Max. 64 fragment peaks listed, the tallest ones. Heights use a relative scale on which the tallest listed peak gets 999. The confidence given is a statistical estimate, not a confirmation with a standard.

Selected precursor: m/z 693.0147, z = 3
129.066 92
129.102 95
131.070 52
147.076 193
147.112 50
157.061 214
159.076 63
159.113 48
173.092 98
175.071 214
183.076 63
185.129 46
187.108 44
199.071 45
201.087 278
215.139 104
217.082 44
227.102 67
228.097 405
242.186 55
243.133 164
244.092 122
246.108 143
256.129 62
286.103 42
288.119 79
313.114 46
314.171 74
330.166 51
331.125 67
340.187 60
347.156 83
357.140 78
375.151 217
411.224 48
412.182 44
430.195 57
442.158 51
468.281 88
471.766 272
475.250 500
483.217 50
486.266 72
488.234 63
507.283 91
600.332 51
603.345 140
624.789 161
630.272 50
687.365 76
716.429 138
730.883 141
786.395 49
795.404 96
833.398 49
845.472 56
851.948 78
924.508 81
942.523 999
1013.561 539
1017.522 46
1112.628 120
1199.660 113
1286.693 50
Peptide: SSAELESSSSVAPELKPSGSK (confidence 99%)
Modified residues: none
Calculated mass: 2076.0223 Da
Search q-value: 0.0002
Termini: one end was not made by the enzyme
Order not fixed by the main ion series: P17-S20
Ions assigned: 147.112 (y1), 475.250 (y5), 603.345 (y6), 716.429 (y7), 845.472 (y8), 942.523 (y9), 471.766 (y9^2), 1013.561 (y10), 507.283 (y10^2), 1112.628 (y11), 1199.660 (y12), 600.332 (y12^2), 1286.693 (y13), 687.365 (y14^2), 730.883 (y15^2), 795.404 (y16^2), 851.948 (y17^2), 175.071 (b2), 246.108 (b3), 375.151 (b4), 488.234 (b5), 129.102 (y1-H2O), 924.508 (y9-H2O), 786.395 (y16-H2O^2), 157.061 (b2-H2O), 228.097 (b3-H2O), 357.140 (b4-H2O), 147.076 (a2), 347.156 (a4), 159.076 (internal-SA), 159.113 (internal-SV-CO), 173.092 (internal-AE-CO), 183.076 (internal-AE-H2O), 187.108 (internal-SV), 199.071 (internal-ES-H2O), 201.087 (internal-AE), 215.139 (internal-EL-CO), 217.082 (internal-ES), 227.102 (internal-PE), 242.186 (internal-LK), 243.133 (internal-EL), 288.119 (internal-SAE), 314.171 (internal-AEL), 330.166 (internal-LES), 340.187 (internal-PEL), 411.224 (internal-APEL), 468.281 (internal-PELK)

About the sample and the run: Origin (species): Marchantia polymorpha. The proteins were cleaved with trypsin. Fragment spectra were generated by HCD and measured on Orbitrap Exploris 480.